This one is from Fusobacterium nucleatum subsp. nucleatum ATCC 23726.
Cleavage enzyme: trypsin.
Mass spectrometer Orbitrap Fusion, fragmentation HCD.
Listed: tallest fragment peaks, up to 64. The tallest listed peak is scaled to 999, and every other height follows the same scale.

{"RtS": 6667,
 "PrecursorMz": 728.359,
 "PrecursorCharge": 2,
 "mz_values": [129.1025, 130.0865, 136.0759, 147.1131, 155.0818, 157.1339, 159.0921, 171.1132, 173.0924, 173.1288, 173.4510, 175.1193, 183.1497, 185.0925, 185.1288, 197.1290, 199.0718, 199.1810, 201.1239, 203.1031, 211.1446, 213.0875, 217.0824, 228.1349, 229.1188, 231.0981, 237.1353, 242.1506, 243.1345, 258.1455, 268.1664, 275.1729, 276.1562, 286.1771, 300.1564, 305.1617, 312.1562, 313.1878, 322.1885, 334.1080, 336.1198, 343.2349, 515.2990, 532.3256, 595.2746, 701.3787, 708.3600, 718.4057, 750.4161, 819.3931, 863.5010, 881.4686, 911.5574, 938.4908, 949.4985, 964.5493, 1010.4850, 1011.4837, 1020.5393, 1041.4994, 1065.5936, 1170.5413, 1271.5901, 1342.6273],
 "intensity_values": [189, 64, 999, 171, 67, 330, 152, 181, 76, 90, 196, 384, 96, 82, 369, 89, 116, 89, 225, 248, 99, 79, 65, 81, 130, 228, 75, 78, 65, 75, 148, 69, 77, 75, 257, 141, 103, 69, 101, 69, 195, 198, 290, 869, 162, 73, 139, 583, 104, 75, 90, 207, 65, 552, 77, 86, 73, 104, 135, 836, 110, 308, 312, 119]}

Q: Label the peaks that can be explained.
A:
- 136.08: imm(Y)
- 155.08: AT-H2O internal
- 157.13: a2
- 159.09: imm(W)
- 173.09: AT internal
- 175.12: y1
- 183.15: PI-CO internal
- 185.13: b2
- 203.10: TE-CO internal
- 211.14: PI internal
- 213.09: TE-H2O internal
- 231.10: TE internal
- 268.17: b3-H2O
- 286.18: b3
- 305.16: y2-NH3
- 322.19: y2
- 334.11: TEC internal
- 515.30: y4-NH3
- 532.33: y4
- 701.38: y5-NH3
- 718.41: y5
- 881.47: y6
- 938.49: y7
- 1041.50: y8
- 1170.54: y9
- 1271.59: y10
- 1342.63: y11

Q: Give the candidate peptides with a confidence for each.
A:
1) LATECGYWPIFR (almost certain)

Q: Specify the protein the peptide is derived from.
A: Pyruvate synthase (nifJ, D5RDA3), residues 1102 to 1113; the same sequence is also encoded elsewhere (other genes: 1).

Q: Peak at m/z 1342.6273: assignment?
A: The m/z 1342.6273 peak is y11, meaning the last 11 residues (ATECGYWPIFR), charge 1+.

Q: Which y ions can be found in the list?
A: y1, y2, y4, y5, y6, y7, y8, y9, y10 and y11.